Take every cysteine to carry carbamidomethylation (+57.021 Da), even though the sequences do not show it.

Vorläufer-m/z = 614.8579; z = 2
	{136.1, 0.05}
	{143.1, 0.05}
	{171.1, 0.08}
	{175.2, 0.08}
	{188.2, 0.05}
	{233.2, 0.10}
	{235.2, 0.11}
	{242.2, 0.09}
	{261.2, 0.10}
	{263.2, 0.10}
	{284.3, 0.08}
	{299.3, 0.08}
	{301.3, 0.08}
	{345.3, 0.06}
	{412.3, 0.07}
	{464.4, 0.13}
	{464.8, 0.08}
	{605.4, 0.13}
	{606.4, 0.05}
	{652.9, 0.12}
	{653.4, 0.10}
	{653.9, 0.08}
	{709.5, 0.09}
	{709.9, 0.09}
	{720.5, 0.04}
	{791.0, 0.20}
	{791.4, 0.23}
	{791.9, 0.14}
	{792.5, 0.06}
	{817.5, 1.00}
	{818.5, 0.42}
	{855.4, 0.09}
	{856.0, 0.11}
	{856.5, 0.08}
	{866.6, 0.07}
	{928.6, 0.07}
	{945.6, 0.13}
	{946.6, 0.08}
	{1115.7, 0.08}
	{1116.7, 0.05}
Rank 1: IGIQPDFLAVR
ID confidence: high, 99%
Other contenders: n/a
Intensity explained: 54%; Cleavages seen: 8 of 10; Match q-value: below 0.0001; Source protein: CTP synthase (pyrG, A9A2A4); Position in protein: 203-213; Protein's organism: Nitrosopumilus maritimus
Peak annotations:
175.2,y1 +R
345.3,y3 +AV
605.4,y5 +FL
720.5,y6 +D
817.5,y7 +P
945.6,y8 +Q
1115.7,y10 +GI
171.1,b2 +IG
284.3,b3 +I
412.3,b4 +Q
928.6,y8-NH3
464.4,y8-H2O(2+)
866.6,b8-H2O
143.1,a2
818.5,y7 isotope
946.6,y8 isotope
1116.7,y10 isotope

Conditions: Derived from Nitrosopumilus maritimus SCM1. Protease for the digest: trypsin. Measured on Orbitrap Fusion. Fragment masses are of low resolution, good to about 0.5 m/z.